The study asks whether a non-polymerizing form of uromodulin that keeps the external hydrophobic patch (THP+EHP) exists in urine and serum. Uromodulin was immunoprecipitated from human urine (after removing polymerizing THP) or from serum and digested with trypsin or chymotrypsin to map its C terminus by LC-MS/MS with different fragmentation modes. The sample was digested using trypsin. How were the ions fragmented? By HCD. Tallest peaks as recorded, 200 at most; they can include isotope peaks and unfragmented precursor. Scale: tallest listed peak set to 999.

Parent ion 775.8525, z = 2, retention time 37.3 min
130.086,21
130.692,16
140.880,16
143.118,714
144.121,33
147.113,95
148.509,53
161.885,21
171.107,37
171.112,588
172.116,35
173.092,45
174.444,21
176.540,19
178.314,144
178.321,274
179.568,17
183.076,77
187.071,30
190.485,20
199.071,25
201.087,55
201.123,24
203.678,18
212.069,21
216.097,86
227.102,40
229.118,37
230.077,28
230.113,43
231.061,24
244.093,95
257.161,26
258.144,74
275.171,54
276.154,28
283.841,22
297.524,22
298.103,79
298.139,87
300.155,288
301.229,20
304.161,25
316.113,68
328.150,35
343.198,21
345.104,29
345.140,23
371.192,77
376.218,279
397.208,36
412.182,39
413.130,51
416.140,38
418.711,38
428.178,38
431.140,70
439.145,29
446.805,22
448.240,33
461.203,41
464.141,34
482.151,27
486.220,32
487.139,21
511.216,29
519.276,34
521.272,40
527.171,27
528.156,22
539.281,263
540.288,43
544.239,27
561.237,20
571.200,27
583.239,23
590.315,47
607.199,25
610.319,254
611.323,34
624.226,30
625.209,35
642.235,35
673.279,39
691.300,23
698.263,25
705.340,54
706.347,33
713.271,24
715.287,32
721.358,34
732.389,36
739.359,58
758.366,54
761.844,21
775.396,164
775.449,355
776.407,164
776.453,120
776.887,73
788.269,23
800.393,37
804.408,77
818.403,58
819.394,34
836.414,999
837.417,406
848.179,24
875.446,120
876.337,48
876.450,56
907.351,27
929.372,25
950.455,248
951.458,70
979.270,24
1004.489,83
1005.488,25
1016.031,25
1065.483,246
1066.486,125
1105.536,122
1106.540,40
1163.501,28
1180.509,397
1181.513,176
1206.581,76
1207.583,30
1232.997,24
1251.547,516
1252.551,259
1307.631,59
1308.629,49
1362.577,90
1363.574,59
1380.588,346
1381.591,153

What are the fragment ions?
147.11 y1+; 275.17 y2+; 376.22 y3+; 539.28 y4+; 610.32 y5+; 739.36 y6+; 836.41 y7+; 418.71 y7++; 950.46 y8+; 1065.48 y9+; 1180.51 y10+; 1251.55 y11+; 1380.59 y12+; 171.11 b2+; 300.16 b3+; 371.19 b4+; 486.22 b5+; 715.29 b7+; 130.09 y1-NH3+; 257.16 y2-H2O+; 258.14 y2-NH3+; 521.27 y4-H2O+; 818.40 y7-H2O+; 819.39 y7-NH3+; 1362.58 y12-H2O+; 583.24 b6-H2O+; 698.26 b7-NH3+; 143.12 a2+; 343.20 a4+; 173.09 EA-CO internal; 183.08 EA-H2O internal; 187.07 AD internal; 201.09 EA internal; 201.12 VE-CO internal; 227.10 PE internal; 229.12 VE internal; 230.08 DN internal; 230.11 TQ internal; 231.06 DD internal; 298.10 EAD-H2O internal; 298.14 PEA internal; 316.11 EAD internal; 345.10 DDN internal; 412.18 NPEA internal; 416.14 ADDN internal; 431.14 EADD internal; 461.20 PEAY internal; 144.12 a2+ M+1; 172.12 b2+ M+1; 540.29 y4+ M+1; 611.32 y5+ M+1; 837.42 y7+ M+1; 951.46 y8+ M+1; 1066.49 y9+ M+1; 1181.51 y10+ M+1; 1252.55 y11+ M+1; 1363.57 y12-H2O+ M+1; 1381.59 y12+ M+1

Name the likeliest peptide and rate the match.
AVEADDNPEAYTQK (99%)

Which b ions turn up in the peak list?
b2, b3, b4, b5 and b7.

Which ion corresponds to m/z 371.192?
The ion observed at m/z 371.192 is b4+. It represents the first 4 residues (AVEA), charge 1+.

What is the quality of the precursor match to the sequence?
Theory gives m/z 775.8521; the error is then +0.5 ppm.

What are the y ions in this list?
y1, y2, y3, y4, y5, y6, y7, y8, y9, y10, y11 and y12.